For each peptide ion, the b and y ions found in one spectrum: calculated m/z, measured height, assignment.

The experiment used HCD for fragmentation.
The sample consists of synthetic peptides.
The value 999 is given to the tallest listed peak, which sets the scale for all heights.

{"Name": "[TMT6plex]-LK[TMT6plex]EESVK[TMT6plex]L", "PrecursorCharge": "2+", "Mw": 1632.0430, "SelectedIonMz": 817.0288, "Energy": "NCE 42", "peaks": [[343.2543, 729, "b1"], [479.8023, 140, "b4++"], [489.3598, 999, "y2"], [523.3184, 160, "b5++"], [572.8525, 50, "b6++"], [588.4282, 310, "y3"], [645.9053, 150, "y7++"], [675.4603, 629, "y4"], [700.5121, 779, "b2"], [751.4815, 240, "b7++"], [804.5028, 440, "y5"], [829.5547, 619, "b3"], [933.5454, 230, "y6"], [958.5974, 729, "b4"], [1045.6294, 679, "b5"], [1144.6978, 390, "b6"], [1290.8033, 200, "y7"]]}

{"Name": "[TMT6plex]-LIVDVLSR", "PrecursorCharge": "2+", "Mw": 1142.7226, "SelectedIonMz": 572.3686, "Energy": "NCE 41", "peaks": [[175.1190, 420, "y1"], [262.1510, 80, "y2"], [343.2543, 380, "b1"], [375.2350, 60, "y3"], [456.3383, 260, "b2"], [474.3035, 779, "y4"], [555.4067, 120, "b3"], [589.3304, 70, "y5"], [670.4337, 999, "b4"], [688.3988, 110, "y6"], [769.5021, 280, "b5"], [801.4828, 190, "y7"], [882.5862, 60, "b6"]]}

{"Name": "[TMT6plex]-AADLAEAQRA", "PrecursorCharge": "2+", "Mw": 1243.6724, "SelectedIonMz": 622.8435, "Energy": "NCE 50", "peaks": [[246.1561, 80, "y2"], [301.2073, 240, "b1"], [372.2444, 130, "b2"], [374.2146, 180, "y3"], [445.2518, 130, "y4"], [487.2714, 999, "b3"], [574.2944, 30, "y5"], [600.3555, 360, "b4"], [645.3315, 20, "y6"], [671.3926, 210, "b5"], [758.4155, 70, "y7"], [800.4351, 80, "b6"], [871.4723, 10, "b7"], [873.4424, 10, "y8"], [944.4796, 10, "y9"], [999.5308, 10, "b8"]]}

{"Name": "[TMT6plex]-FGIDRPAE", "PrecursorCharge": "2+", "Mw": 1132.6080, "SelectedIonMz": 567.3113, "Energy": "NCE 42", "peaks": [[148.0604, 130, "y1"], [219.0975, 180, "y2"], [316.1503, 659, "y3"], [377.2386, 330, "b1"], [409.7397, 500, "b5++"], [434.2601, 589, "b2"], [458.2661, 80, "b6++"], [472.2514, 949, "y4"], [493.7847, 70, "b7++"], [547.3442, 679, "b3"], [587.2784, 90, "y5"], [662.3711, 999, "b4"], [700.3624, 40, "y6"], [757.3839, 380, "y7"]]}

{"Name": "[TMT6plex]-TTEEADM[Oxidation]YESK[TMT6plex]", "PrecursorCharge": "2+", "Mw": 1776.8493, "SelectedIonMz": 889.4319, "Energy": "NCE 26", "peaks": [[331.2179, 230, "b1"], [376.2757, 200, "y1"], [432.2656, 100, "b2"], [463.3078, 460, "y2"], [561.3082, 300, "b3"], [592.3503, 130, "y3"], [690.3508, 350, "b4"], [755.4137, 120, "y4"], [761.3879, 200, "b5"], [876.4148, 999, "b6"], [902.4491, 659, "y5"], [1017.4760, 170, "y6"], [1023.4502, 90, "b7"], [1088.5132, 230, "y7"], [1186.5135, 80, "b8"], [1217.5558, 190, "y8"], [1315.5562, 300, "b9"], [1346.5984, 80, "y9"], [1402.5881, 90, "b10"], [1447.6460, 130, "y10"]]}